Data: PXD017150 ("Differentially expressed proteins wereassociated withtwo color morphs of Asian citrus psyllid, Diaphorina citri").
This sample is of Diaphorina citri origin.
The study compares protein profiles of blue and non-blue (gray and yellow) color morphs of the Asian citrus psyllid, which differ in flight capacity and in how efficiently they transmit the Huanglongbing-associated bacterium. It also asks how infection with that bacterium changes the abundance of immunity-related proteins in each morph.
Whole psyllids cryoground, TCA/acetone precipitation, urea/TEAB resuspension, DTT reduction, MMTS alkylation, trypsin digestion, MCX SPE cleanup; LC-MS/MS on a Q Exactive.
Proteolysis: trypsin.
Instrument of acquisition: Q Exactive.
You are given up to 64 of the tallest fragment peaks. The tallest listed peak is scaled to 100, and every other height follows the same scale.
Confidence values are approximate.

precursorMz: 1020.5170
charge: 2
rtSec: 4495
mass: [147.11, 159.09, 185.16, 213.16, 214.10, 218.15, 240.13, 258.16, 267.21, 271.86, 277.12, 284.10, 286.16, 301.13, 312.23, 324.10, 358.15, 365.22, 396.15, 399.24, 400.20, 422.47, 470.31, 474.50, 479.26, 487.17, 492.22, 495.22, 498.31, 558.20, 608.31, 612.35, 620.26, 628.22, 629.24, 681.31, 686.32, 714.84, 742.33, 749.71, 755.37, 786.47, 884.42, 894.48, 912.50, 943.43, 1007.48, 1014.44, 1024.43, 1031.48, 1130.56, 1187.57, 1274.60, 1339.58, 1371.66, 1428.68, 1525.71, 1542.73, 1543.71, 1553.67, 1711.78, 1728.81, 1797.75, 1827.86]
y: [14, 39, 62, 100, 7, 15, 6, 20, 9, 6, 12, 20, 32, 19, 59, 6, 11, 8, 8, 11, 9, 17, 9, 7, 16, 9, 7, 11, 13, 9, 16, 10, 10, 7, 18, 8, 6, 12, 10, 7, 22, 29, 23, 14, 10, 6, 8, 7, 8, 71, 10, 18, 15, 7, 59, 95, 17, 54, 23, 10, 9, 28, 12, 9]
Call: VIVWNGPSGVFEFENFAK, very strong, 99%
Modified residues: none
Molecular formula: C98H138N22O26
Calculated mass: 2039.0153 Da
Mass error: +2.1 ppm
Protein match: Phosphoglycerate kinase (LOC103510946, A0A1S3D5F9)
Taxon: Diaphorina citri
Order taken from the database: V1-I2
Peak annotations:
  147.11 y1+
  159.09 immonium W
  185.16 a2+
  213.16 b2+
  218.15 y2+
  258.16 VW-CO internal
  277.12 FE internal
  286.16 VW internal
  301.13 WN internal
  312.23 b3+
  358.15 WNG internal
  365.22 y3+
  399.24 IVW internal
  400.20 VWN internal
  470.31 a4+
  479.26 y4+
  498.31 b4+
  608.31 y5+
  612.35 b5+
  686.32 y12++
  714.84 y13++
  755.37 y6+
  884.42 y7+
  1014.44 y8-NH3+
  1031.48 y8+
  1130.56 y9+
  1187.57 y10+
  1274.60 y11+
  1371.66 y12+
  1428.68 y13+
  1525.71 y14-NH3+
  1542.73 y14+
  1711.78 y15-NH3+
  1728.81 y15+
  1827.86 y16+